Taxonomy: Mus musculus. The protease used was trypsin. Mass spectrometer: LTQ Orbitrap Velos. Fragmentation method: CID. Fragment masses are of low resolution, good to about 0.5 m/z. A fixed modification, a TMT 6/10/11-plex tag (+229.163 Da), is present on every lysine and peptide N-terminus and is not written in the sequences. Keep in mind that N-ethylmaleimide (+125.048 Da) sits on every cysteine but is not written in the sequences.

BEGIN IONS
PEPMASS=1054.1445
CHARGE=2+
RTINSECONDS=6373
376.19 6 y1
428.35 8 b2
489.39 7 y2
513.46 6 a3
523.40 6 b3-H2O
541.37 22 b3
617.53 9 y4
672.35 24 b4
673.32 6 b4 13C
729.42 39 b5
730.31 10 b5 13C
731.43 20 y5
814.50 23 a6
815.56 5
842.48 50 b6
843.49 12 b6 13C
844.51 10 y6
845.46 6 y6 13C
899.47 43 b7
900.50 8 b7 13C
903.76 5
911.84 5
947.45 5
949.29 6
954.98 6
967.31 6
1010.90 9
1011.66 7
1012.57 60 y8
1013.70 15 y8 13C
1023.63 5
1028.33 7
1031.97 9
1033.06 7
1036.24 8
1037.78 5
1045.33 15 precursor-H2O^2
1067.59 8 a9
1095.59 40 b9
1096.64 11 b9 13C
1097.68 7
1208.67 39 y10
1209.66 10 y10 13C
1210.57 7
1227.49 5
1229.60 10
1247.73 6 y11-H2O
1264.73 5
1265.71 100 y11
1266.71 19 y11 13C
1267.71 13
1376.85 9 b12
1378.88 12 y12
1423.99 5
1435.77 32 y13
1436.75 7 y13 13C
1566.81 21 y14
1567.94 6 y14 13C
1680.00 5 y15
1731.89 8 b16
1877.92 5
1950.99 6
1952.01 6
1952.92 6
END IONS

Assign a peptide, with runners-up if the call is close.
PTIMGIGPVPAINGALK
Confidence in the match: high

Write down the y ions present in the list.
y1, y2, y4, y5, y6, y8, y10, y11, y12, y13, y14 and y15.

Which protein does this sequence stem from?
3-ketoacyl-CoA thiolase, mitochondrial (Acaa2, Q8BWT1), residues 289 to 305.